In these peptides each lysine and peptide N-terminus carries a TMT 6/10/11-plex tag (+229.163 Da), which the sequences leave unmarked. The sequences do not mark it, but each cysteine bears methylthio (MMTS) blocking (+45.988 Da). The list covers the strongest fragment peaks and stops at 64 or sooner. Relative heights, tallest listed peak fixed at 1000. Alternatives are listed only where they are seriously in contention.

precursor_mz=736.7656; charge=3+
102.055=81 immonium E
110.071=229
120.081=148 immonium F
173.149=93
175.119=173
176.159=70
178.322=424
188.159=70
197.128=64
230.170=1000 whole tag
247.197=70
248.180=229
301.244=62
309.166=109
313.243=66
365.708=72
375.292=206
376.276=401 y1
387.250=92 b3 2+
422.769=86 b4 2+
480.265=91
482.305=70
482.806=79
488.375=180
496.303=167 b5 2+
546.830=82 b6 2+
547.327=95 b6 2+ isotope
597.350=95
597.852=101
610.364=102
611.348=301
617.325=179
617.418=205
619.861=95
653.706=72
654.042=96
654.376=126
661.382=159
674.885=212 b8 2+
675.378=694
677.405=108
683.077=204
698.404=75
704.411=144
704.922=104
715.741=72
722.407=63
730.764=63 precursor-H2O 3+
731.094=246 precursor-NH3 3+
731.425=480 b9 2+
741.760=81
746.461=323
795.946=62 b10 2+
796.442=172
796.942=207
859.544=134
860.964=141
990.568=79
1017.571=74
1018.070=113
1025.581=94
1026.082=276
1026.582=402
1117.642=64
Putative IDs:
1) GKQ[Deamidated]AFTQQIEELK	good, 95%
Mods: deamidation on Q3
Calculated monoisotopic mass: 2207.2770 Da
Mass error: -0.9 ppm
Intensity explained: 30%
Backbone bonds with an ion: 8 of 12
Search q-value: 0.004
Stretches of unproven order: G1-Q3, E11-L12

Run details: In terms of species, the sample is from Mus musculus. Peptides were produced with trypsin as the protease. Which instrument? Orbitrap Fusion Lumos.